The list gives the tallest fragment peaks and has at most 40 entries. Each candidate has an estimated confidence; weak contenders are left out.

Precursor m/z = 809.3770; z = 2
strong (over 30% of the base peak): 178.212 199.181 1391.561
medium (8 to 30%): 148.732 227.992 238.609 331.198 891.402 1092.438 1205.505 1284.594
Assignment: LLDAGADANSQDNTGR (60%)
Precursor neutral mass: 1616.739 Da
Peak assignments: 199.18 a2, 891.40 y8, 1205.51 y12, 1391.56 y14

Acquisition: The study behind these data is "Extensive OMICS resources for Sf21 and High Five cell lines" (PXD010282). Species in the dataset: Spodoptera frugiperda and Trichoplusia ni. Sample details: strain: High Five; material: cells; extract: tryptic peptides, high pH reversed-phase prefractionated; method: MaxQuant Andromeda peak list, HCD FTMS. Proteins were cut into peptides with trypsin. Fragment m/z values are singly charged equivalents where a charge could be assigned, and as recorded otherwise.